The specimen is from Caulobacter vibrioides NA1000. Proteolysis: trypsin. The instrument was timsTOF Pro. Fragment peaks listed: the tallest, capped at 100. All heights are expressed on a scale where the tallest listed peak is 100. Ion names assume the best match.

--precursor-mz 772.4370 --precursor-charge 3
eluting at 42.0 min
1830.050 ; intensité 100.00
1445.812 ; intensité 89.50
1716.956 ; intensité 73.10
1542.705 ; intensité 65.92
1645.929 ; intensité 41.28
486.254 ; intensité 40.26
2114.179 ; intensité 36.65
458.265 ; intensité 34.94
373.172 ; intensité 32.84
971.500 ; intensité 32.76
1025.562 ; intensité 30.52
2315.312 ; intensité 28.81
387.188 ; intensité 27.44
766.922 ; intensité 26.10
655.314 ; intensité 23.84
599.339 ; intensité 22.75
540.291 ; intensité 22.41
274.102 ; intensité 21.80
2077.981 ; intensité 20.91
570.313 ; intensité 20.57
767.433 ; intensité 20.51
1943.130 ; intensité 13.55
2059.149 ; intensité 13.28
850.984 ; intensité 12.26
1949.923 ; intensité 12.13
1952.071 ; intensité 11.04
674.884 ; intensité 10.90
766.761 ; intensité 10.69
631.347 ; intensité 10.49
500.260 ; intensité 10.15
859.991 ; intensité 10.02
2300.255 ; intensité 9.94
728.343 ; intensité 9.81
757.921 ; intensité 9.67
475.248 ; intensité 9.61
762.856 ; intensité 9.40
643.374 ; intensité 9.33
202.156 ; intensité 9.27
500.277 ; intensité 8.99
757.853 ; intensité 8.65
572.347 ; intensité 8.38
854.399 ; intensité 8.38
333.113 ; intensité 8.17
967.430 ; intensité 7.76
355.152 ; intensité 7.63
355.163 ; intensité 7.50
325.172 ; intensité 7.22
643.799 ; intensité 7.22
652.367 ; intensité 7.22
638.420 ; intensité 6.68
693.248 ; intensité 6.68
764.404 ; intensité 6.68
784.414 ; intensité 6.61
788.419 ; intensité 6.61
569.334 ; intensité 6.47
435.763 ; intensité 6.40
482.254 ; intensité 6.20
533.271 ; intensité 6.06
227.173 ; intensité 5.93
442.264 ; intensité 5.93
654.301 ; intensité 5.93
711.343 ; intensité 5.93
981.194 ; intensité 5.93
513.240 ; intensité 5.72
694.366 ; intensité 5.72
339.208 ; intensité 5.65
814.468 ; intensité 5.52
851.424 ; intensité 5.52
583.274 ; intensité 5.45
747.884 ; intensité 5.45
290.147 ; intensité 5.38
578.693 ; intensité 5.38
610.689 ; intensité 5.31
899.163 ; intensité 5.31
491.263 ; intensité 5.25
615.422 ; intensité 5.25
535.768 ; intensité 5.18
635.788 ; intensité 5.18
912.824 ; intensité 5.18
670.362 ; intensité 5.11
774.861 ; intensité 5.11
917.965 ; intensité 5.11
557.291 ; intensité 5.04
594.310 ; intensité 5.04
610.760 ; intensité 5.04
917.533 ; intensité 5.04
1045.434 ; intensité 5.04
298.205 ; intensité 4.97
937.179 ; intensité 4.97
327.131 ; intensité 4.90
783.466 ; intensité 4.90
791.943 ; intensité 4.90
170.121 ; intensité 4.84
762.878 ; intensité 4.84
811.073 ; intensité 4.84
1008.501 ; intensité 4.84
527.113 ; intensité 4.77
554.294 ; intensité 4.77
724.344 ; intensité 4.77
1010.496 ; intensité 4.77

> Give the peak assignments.
274.102 int TGD | 290.147 y2 | 355.163 b4-H2O | 373.172 b4 | 387.188 int TGDI | 458.265 a5 | 486.254 b5 | 540.291 y4 | 599.339 b6 | 652.367 b7-H2O | 655.314 y5 | 674.884 y11(2+) | 757.921 y13-H2O(2+) | 766.761 parent-NH3(3+) | 766.922 y13(2+) | 783.466 b8 | 814.468 y14-H2O(2+) | 1008.501 y8-NH3 | 1445.812 y12 | 1645.929 y14 | 1716.956 y15 | 1830.050 y16 | 1943.130 y17 | 2315.312 parent

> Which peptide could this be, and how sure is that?
* VTGDIIALSPPLILEKDHIDR (confidence 99%)

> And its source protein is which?
Omega-aminotransferase (aptA, Q9A3Q9), residues 406 to 426.